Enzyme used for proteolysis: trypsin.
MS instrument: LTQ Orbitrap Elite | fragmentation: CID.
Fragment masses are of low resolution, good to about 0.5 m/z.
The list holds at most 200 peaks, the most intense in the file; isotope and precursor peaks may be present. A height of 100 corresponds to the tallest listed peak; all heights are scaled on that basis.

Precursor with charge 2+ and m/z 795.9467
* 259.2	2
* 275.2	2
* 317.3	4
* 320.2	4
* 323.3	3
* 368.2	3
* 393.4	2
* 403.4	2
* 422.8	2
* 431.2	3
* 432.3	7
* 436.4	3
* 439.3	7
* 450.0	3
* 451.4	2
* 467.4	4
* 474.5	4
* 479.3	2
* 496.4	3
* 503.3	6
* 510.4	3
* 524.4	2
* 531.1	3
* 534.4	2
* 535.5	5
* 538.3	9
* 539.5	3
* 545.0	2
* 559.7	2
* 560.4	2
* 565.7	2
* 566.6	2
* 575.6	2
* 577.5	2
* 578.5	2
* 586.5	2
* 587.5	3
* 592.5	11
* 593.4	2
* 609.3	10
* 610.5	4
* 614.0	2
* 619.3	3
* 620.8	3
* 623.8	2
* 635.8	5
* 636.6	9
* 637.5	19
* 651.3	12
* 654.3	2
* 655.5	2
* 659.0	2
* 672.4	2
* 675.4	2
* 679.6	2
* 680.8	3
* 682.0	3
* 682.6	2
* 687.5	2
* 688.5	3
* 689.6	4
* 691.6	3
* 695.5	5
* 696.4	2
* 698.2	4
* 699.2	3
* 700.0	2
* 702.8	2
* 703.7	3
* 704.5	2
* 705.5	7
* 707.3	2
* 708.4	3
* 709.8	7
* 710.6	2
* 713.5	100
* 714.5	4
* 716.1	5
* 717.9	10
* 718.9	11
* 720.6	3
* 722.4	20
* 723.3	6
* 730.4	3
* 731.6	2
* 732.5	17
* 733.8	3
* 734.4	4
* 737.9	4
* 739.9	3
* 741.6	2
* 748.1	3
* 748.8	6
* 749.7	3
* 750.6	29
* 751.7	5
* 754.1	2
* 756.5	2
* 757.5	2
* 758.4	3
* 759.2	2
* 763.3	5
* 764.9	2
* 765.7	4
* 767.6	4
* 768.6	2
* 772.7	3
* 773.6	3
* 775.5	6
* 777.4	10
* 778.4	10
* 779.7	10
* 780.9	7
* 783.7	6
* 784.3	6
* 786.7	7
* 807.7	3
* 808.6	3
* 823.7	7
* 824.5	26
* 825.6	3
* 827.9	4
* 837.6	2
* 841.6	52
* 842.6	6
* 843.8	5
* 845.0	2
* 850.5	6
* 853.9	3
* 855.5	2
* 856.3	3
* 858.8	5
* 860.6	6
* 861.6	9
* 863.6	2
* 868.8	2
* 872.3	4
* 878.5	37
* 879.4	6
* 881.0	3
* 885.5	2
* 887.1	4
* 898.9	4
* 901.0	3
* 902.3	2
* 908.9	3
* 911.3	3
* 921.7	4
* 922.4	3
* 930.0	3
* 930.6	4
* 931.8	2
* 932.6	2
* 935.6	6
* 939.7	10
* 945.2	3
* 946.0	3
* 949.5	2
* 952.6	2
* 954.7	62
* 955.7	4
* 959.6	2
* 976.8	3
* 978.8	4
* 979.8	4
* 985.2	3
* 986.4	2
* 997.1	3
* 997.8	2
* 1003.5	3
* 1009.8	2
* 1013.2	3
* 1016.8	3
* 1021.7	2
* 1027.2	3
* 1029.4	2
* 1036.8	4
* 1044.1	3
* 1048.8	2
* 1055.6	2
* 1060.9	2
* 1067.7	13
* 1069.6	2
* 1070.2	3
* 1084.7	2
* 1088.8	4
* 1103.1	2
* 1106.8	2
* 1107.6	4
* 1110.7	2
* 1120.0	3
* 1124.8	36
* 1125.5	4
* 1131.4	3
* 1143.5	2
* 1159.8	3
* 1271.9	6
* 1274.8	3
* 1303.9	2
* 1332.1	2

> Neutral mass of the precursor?
Take the m/z, subtract 1.00728, multiply what remains by 2, and you get 1589.879 Da.

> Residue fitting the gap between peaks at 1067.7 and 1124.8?
The peaks are 57.1 apart, matching glycine (G) with residue mass 57.0.

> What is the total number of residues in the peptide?
Number of residues: 15.

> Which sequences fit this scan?
1. VGYFGLLQPLADGIK (prob. 0.99)

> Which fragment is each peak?
713.5 y_7, 954.7 y_9, 841.6 y_8, 878.5 b_8, 1124.8 y_11, 750.6 b_7, 824.5 y_8-17, 637.5 b_6, 732.5 b_7-18, 1067.7 y_10, 717.9 y_13^2, 861.6 b_8-17, 636.6 y_12^2, 432.3 y_4, 439.3 a_4, 842.6 y_8 isotope, 879.4 b_8 isotope, 860.6 b_8-18, 503.3 y_5, 751.7 b_7 isotope, 695.5 y_7-18, 714.5 y_7 isotope, 320.2 b_3, 955.7 y_9 isotope, 1088.8 b_10, 317.3 y_3, 825.6 y_8-17 isotope, 1159.8 b_11, 1274.8 b_12, 496.4 a_5, 696.4 y_7-18 isotope, 524.4 b_5

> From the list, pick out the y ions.
y3, y4, y5, y7, y8, y9, y10, y11, y12 and y13.